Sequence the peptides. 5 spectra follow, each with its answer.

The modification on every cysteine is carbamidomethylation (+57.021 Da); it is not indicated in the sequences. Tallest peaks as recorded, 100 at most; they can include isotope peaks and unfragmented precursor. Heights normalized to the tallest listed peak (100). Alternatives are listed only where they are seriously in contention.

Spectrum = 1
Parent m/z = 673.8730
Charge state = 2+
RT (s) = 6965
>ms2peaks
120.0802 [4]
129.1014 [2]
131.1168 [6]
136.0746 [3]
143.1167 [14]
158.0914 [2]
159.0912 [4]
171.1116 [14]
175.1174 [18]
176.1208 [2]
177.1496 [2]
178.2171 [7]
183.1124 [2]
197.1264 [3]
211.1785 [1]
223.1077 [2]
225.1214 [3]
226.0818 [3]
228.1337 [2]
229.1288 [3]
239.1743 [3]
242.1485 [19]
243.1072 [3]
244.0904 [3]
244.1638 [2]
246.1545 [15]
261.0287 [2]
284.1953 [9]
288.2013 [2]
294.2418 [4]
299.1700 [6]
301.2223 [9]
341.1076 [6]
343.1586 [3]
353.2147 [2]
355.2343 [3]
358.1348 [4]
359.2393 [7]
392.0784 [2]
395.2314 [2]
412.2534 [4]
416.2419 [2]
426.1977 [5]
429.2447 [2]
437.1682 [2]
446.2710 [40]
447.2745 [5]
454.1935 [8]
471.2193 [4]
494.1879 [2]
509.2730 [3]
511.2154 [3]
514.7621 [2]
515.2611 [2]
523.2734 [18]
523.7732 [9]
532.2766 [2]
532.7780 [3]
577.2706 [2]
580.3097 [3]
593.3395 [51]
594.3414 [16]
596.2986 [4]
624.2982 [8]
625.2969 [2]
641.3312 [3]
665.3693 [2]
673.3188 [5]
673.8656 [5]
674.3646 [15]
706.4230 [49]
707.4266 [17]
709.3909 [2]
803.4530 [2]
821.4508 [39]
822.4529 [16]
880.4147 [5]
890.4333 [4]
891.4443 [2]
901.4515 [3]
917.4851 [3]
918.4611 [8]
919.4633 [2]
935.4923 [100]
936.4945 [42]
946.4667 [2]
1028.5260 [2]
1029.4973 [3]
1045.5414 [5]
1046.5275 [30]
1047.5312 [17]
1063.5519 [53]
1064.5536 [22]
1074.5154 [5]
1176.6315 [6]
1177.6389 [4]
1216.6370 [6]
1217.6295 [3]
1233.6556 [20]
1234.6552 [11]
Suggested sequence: LGLQNDLFSLAR - very strong, 99%
Calculated monoisotopic mass: 1345.7354 Da | Precursor error: -2.9 ppm | Cleavages seen: 11 of 11 | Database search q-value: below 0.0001
Matched peaks:
  175.1174 y1
  246.1545 y2
  359.2393 y3
  446.2710 y4
  593.3395 y5
  706.4230 y6
  821.4508 y7
  935.4923 y8
  1063.5519 y9
  532.2766 y9^2+
  1176.6315 y10
  1233.6556 y11
  171.1116 b2
  284.1953 b3
  412.2534 b4
  641.3312 b6
  158.0914 y1-17
  229.1288 y2-17
  429.2447 y4-17
  917.4851 y8-18
  918.4611 y8-17
  1045.5414 y9-18
  1046.5275 y9-17
  523.2734 y9-18^2+
  580.3097 y10-17^2+
  1216.6370 y11-17
  395.2314 b4-17
  509.2730 b5-17
  624.2982 b6-17
  143.1167 a2
  665.3693 prec-17^2+
  242.1485 internal LQ
  243.1072 internal QN
  299.1700 internal GLQ
  343.1586 internal NDL
  358.1348 internal QND
  471.2193 internal LQND
  120.0802 imm(F)
  176.1208 y1 isotope
  447.2745 y4 isotope
  523.7732 y9-18^2+ isotope
  594.3414 y5 isotope
  625.2969 b6-17 isotope
  707.4266 y6 isotope
  822.4529 y7 isotope
  919.4633 y8-17 isotope
  936.4945 y8 isotope
  1047.5312 y9-17 isotope
  1064.5536 y9 isotope
  1177.6389 y10 isotope
  1234.6552 y11 isotope

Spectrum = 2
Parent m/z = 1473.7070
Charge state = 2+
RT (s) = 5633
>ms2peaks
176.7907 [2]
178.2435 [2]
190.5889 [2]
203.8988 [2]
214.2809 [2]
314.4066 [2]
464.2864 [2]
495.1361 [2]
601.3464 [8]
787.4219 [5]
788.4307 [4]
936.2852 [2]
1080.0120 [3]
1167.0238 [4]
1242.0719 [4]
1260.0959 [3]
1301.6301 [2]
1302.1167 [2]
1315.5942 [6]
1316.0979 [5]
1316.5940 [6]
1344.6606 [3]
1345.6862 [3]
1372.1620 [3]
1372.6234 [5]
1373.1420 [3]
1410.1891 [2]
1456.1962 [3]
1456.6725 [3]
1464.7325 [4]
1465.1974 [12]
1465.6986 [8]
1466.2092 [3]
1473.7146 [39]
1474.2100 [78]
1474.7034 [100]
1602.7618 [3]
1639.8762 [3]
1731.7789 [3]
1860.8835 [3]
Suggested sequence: SLVESVSSSPNKESNEEEQVWHFLGK - strong, 90%
Calculated monoisotopic mass: 2945.4043 Da | Precursor error: -1.6 ppm | Cleavages seen: 7 of 25 | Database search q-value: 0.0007
Matched peaks:
  464.2864 y4
  601.3464 y5
  787.4219 y6
  1602.7618 y13
  1731.7789 y14
  1344.6606 b13
  1242.0719 b22^2+
  1315.5942 b23^2+
  1372.1620 b24^2+
  1464.7325 prec-18^2+
  1465.1974 prec-17^2+
  1473.7146 prec^2+
  788.4307 y6 isotope
  1316.0979 b23^2+ isotope
  1316.5940 b23^2+ 2nd isotope
  1465.6986 prec-17^2+ isotope
  1466.2092 prec-17^2+ 2nd isotope
  1474.2100 prec^2+ isotope
  1474.7034 prec^2+ 2nd isotope

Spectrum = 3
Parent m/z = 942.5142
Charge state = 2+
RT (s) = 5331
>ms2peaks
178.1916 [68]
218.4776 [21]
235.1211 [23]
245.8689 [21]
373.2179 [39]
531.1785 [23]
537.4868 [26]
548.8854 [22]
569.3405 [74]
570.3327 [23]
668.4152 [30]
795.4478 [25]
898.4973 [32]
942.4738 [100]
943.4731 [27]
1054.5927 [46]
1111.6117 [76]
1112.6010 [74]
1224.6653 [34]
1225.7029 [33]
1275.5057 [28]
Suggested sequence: LIQSAM(ox)LGGVTEVPVPTR - strong, 90%
Calculated monoisotopic mass: 1883.0186 Da | Precursor error: -2.5 ppm | Cleavages seen: 6 of 17 | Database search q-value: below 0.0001
Matched peaks:
  373.2179 y3
  569.3405 y5
  668.4152 y6
  898.4973 y8
  1054.5927 y10
  1111.6117 y11

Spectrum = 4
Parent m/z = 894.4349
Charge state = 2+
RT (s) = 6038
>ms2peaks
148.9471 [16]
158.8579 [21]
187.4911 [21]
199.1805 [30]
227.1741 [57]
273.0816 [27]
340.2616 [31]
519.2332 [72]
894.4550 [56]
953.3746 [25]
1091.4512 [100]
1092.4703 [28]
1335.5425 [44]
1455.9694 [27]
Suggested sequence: ILLLDEPTAGMDPCSR - strong, 90%
Calculated monoisotopic mass: 1786.8594 Da | Precursor error: -2.3 ppm | Cleavages seen: 5 of 15 | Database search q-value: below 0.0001
Matched peaks:
  519.2332 y4
  1091.4512 y10
  1335.5425 y12
  227.1741 b2
  340.2616 b3
  199.1805 a2

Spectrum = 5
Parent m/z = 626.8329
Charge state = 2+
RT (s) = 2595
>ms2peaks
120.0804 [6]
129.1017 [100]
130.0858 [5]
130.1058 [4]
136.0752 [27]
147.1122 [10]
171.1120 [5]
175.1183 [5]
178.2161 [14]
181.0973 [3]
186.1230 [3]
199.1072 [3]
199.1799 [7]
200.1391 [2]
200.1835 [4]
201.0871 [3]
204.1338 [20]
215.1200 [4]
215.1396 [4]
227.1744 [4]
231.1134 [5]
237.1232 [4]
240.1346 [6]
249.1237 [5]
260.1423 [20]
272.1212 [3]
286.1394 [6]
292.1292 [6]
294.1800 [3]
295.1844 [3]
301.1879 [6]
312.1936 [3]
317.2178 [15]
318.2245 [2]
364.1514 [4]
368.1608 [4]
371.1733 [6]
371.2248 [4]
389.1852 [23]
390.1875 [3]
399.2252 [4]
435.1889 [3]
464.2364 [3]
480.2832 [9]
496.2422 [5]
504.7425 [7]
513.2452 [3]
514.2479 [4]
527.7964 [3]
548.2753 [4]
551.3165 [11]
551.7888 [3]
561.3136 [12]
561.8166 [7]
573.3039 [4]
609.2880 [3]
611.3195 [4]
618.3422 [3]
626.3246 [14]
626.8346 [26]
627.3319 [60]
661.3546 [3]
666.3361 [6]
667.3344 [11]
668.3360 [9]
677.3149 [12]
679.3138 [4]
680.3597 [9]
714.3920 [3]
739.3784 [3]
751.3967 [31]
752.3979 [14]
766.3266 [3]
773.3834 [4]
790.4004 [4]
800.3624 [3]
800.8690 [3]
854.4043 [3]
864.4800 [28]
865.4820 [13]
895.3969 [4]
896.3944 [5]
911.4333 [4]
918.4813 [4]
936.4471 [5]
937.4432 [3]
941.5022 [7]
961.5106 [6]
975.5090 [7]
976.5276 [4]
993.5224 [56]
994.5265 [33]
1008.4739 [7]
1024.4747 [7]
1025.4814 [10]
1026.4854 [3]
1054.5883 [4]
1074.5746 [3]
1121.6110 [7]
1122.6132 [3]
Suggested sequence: MKEIAEAYLGK - very strong, 99%
Calculated monoisotopic mass: 1251.6533 Da | Precursor error: -1.6 ppm | Cleavages seen: 10 of 10 | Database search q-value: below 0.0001
Matched peaks:
  147.1122 y1
  204.1338 y2
  317.2178 y3
  480.2832 y4
  551.3165 y5
  680.3597 y6
  751.3967 y7
  864.4800 y8
  993.5224 y9
  1121.6110 y10
  561.3136 y10^2+
  260.1423 b2
  389.1852 b3
  573.3039 b5
  773.3834 b7
  936.4471 b8
  129.1017 y1-18
  130.0858 y1-17
  186.1230 y2-18
  975.5090 y9-18
  371.1733 b3-18
  626.8346 prec^2+
  171.1120 internal LG
  201.0871 internal AE
  272.1212 internal AEA
  364.1514 internal EAY
  371.2248 internal KEI
  435.1889 internal AEAY
  136.0752 imm(Y)
  130.1058 y1-18 isotope
  318.2245 y3 isotope
  390.1875 b3 isotope
  561.8166 y10^2+ isotope
  752.3979 y7 isotope
  865.4820 y8 isotope
  937.4432 b8 isotope
  994.5265 y9 isotope
  1122.6132 y10 isotope
Likely co-fragmented peptide: TPLGGIHLSETK, charge 2, m/z 626.85; its peaks: b2 199.1072, b3 312.1936, y4 464.2364, y9 941.5022, y10 1054.5883

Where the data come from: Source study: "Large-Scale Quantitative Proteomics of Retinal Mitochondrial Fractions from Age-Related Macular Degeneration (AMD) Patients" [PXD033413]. The sample is from Homo sapiens. For digestion, trypsin was used. Tandem mass spectra were obtained on Orbitrap Fusion Lumos.